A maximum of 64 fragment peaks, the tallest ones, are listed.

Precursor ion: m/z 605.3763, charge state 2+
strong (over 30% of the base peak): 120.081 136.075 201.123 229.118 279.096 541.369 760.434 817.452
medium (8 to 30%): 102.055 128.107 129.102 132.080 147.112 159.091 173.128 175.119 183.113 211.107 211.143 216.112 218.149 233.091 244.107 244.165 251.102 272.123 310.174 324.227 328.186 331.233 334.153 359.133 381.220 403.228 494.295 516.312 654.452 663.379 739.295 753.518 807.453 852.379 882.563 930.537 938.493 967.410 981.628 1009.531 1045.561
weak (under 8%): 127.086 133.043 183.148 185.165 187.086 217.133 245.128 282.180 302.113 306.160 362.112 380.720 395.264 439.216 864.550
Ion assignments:
  147.11 y1 +K
  218.15 y2 +A
  331.23 y3 +I
  541.37 y5 +PL
  654.45 y6 +L
  753.52 y7 +V
  882.56 y8 +E
  981.63 y9 +V
  229.12 b2 +EV
  328.19 b3 +V
  129.10 y1-H2O
  864.55 y8-H2O
  211.11 b2-H2O
  310.17 b3-H2O
  439.22 b4-H2O
  102.06 a1
  201.12 a2
  324.23 LPL internal
  395.26 PLIA internal
Peptide call: EVVEVLPLIAK
Confidence: confident
Competing matches: none in contention
Modifications: none; Monoisotopic mass: 1208.7380 Da; Mass error: +0.0 ppm; Bond coverage: 8 of 10; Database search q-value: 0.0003; Protein: Uncharacterized protein LOC116295668 (LOC116295668, A0A6P8HVQ5); Residues: 577-587; Neutral mass: 1208.738 Da
Further peaks fit a co-eluting peptide: YDLGPFLVER (2+, m/z 604.82): y1 175.12, b2 279.10, y3 403.23, y4 516.31, y5 663.38, y6 760.43, y7 817.45, y8 930.54, y9 1045.56

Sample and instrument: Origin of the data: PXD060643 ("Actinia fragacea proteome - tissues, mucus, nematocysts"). In terms of species, the sample is from Actinia fragacea. The sample: material: nematocysts; extract: SDT buffer protein extract, trypsin digest. Enzymatic digestion was performed using trypsin. Which instrument? Q Exactive HF.